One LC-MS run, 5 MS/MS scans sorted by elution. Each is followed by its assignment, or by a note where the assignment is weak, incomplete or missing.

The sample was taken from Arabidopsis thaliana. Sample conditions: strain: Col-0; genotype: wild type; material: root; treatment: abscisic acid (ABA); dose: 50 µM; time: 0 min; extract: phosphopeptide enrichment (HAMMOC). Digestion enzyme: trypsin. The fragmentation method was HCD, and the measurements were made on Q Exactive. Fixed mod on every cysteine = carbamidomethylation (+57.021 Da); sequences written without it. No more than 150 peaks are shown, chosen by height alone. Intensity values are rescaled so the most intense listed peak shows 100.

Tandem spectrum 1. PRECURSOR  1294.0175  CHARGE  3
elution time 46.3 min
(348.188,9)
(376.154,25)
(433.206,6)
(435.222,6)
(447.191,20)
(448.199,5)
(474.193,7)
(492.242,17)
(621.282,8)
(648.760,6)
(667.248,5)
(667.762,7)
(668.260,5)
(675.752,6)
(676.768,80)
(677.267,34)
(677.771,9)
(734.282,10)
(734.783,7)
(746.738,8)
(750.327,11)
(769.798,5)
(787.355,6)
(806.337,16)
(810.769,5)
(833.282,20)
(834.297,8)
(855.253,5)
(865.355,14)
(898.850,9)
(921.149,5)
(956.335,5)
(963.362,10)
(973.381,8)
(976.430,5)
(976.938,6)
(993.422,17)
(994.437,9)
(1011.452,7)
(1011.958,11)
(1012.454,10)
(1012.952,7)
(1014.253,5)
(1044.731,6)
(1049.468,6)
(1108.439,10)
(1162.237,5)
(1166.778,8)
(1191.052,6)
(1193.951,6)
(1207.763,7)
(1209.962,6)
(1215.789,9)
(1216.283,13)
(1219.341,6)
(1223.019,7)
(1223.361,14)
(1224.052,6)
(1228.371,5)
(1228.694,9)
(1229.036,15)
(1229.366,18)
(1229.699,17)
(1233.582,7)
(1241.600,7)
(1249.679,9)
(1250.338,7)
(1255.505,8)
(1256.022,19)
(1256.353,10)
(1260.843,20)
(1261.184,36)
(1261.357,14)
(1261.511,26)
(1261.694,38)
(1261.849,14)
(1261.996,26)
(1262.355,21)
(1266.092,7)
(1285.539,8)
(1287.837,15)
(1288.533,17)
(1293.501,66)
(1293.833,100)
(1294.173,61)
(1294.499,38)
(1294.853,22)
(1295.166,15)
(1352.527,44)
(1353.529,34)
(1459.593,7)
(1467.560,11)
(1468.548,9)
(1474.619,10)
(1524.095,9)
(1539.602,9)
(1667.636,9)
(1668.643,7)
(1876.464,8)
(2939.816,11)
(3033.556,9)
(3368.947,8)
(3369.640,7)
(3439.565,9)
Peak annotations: nothing assigned
Leading candidate: unidentified

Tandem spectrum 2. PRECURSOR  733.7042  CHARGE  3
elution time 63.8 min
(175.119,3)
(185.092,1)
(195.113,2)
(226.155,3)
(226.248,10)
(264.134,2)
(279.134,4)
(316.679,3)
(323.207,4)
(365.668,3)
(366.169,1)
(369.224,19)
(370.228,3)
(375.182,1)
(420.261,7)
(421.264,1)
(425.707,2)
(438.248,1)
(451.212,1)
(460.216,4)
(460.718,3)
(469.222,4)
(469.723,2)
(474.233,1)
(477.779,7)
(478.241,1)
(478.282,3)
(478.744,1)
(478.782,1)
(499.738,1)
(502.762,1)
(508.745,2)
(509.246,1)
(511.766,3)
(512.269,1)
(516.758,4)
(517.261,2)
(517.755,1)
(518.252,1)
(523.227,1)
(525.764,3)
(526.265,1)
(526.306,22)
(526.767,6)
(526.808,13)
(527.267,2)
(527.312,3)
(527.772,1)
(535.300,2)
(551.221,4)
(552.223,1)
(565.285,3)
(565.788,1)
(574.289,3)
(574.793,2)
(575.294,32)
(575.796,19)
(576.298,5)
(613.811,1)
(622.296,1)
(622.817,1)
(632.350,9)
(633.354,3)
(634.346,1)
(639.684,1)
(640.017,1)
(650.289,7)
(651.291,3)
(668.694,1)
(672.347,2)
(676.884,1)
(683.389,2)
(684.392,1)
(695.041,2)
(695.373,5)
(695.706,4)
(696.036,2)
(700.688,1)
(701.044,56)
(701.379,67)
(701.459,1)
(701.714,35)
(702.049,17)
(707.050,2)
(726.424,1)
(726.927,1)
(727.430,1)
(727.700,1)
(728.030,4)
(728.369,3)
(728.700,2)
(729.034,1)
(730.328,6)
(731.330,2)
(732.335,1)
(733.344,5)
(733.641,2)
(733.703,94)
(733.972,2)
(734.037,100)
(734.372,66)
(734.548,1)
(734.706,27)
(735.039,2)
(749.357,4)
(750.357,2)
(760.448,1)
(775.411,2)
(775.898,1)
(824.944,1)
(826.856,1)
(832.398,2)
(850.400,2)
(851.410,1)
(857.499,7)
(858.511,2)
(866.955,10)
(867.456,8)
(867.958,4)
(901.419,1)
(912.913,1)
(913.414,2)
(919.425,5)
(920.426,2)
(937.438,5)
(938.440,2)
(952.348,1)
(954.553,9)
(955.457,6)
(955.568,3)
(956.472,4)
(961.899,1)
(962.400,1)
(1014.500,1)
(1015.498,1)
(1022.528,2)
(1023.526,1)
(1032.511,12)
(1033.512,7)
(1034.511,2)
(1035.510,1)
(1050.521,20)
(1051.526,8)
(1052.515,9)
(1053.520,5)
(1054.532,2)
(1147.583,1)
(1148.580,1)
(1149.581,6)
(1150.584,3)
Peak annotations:
  175.119 y1 +R
  369.224 y3 +PP
  730.328 y6 +PPS(+79.97)
  365.668 y6++
  478.241 y8++ +PK
  526.767 y9++ +P
  1149.581 y10 +P
  575.294 y10++
  775.411 y14++
  824.944 y15++ +V
  185.092 b2 +PS
  551.221 b5 +DNH
  650.289 b6 +V
  749.357 b7 +V
  375.182 b7++
  850.400 b8 +T
  425.707 b8++
  937.438 b9 +S
  469.222 b9++
  1050.521 b10 +L
  525.764 b10++
  1147.583 b11 +P
  574.289 b11++
  622.817 b12++ +P
  438.248 y4-H3PO4
  535.300 y5-H3PO4
  632.350 y6-H3PO4
  316.679 y6-H3PO4++
  760.448 y7-H3PO4
  857.499 y8-H3PO4
  954.553 y9-H3PO4
  477.779 y9-H3PO4++
  526.306 y10-H3PO4++
  676.884 y13-H3PO4++
  726.424 y14-H3PO4++
  832.398 b8-H2O
  919.425 b9-H2O
  460.216 b9-H2O++
  1032.511 b10-H2O
  516.758 b10-H2O++
  565.285 b11-H2O++
  613.811 b12-H2O++
  866.955 b17-H3PO4++
  523.227 a5
  622.296 a6
  1022.528 a10
  701.044 prec-H3PO4+++
  727.700 prec-H2O+++
  728.030 prec-NH3+++
  733.703 prec+++
  195.113 internal PP
  226.155 internal PK
  323.207 internal PPK
  420.261 internal PPPK
  366.169 y6++ iso1
  370.228 y3 iso1
  421.264 internal PPPK iso1
  460.718 b9-H2O++ iso1
  469.723 b9++ iso1
  478.282 y9-H3PO4++ iso1
  478.744 y8++ iso1
  478.782 y9-H3PO4++ iso2
  517.261 b10-H2O++ iso1
  526.265 b10++ iso1
  526.808 y10-H3PO4++ iso1
  527.267 y9++ iso1
  527.312 y10-H3PO4++ iso2
  527.772 y9++ iso2
  552.223 b5 iso1
  565.788 b11-H2O++ iso1
  574.793 b11++ iso1
  575.796 y10++ iso1
  576.298 y10++ iso2
  633.354 y6-H3PO4 iso1
  651.291 b6 iso1
  701.379 prec-H3PO4+++ iso1
  701.714 prec-H3PO4+++ iso2
  702.049 prec-H3PO4+++ iso3
  726.927 y14-H3PO4++ iso1
  727.430 y14-H3PO4++ iso2
  728.369 prec-NH3+++ iso1
  728.700 prec-NH3+++ iso2
  729.034 prec-NH3+++ iso3
  731.330 y6 iso1
  732.335 y6 iso2
  734.037 prec+++ iso1
  734.372 prec+++ iso2
  734.706 prec+++ iso3
  750.357 b7 iso1
  851.410 b8 iso1
  867.456 b17-H3PO4++ iso1
  867.958 b17-H3PO4++ iso2
  920.426 b9-H2O iso1
  938.440 b9 iso1
  1023.526 a10 iso1
  1033.512 b10-H2O iso1
  1034.511 b10-H2O iso2
  1035.510 b10-H2O iso3
  1051.526 b10 iso1
  1148.580 b11 iso1
  1150.584 y10 iso1
Leading candidate: PSDNHVVTSLPPPKPPS(+79.97)PPR [very likely, 90%]
Molecular formula: C95H152N27O31P

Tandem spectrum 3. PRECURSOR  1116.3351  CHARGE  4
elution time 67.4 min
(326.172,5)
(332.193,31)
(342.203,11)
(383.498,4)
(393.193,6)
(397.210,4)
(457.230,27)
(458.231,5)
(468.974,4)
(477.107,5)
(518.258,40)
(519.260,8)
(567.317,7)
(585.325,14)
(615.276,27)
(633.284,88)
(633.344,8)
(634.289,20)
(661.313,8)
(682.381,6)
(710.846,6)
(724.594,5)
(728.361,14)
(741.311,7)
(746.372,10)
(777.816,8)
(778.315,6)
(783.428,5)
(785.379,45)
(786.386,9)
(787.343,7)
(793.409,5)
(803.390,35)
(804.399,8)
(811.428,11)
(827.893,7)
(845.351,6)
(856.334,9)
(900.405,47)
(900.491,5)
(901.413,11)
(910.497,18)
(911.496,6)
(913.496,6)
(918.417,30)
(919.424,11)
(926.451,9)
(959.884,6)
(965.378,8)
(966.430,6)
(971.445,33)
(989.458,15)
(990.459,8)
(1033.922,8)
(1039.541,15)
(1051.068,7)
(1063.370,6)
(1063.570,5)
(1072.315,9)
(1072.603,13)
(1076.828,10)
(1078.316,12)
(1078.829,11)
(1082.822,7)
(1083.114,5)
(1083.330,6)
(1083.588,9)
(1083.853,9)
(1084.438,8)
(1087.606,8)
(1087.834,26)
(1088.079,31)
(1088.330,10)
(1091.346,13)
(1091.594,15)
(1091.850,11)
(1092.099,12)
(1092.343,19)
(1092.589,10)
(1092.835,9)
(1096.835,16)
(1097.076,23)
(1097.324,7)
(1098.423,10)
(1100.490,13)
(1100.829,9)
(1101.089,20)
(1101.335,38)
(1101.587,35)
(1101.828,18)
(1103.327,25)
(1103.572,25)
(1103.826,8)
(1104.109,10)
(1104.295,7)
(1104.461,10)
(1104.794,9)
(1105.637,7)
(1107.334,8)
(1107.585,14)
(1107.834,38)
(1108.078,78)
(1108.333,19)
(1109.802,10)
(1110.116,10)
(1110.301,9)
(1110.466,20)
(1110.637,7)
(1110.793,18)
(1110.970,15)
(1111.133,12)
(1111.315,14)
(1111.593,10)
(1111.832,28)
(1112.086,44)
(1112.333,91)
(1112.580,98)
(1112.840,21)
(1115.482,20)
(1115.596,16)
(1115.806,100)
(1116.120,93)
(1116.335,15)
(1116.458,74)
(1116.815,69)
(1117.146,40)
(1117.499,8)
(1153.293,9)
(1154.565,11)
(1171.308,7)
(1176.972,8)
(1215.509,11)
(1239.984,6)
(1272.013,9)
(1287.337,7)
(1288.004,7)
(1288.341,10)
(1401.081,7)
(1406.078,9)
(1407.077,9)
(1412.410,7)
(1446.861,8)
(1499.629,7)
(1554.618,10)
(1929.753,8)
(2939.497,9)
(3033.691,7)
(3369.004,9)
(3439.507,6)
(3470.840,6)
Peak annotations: nothing assigned
Leading candidate: unknown

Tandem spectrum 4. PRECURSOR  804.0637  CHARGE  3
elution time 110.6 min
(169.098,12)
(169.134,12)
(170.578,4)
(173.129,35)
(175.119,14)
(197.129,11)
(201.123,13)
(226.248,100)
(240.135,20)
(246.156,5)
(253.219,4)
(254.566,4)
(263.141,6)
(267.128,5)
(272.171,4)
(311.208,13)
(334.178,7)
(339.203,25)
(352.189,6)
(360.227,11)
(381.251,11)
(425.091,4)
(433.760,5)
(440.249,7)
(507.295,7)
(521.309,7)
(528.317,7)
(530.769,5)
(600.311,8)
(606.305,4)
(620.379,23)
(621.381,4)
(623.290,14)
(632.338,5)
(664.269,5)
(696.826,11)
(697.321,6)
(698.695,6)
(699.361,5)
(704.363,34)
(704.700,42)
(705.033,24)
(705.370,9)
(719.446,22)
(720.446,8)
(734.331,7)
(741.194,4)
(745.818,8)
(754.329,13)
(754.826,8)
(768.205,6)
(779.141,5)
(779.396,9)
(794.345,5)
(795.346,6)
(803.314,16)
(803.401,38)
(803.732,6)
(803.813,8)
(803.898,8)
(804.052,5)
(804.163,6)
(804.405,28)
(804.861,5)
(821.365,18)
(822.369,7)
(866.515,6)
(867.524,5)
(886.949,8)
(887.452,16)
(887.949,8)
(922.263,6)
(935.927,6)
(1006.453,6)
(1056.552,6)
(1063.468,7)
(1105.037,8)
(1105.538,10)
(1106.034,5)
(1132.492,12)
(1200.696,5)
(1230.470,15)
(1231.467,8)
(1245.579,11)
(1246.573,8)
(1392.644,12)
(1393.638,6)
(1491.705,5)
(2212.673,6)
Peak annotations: nothing assigned
Leading candidate: no peptide assigned

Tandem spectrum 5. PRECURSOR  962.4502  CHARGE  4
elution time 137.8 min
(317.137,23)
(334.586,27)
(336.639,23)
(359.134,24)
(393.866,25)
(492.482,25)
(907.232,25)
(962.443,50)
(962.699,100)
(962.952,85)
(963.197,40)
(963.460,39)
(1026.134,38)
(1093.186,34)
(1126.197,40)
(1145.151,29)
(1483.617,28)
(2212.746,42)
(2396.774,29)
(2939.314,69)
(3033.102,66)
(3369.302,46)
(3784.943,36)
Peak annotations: nothing assigned
Leading candidate: no confident match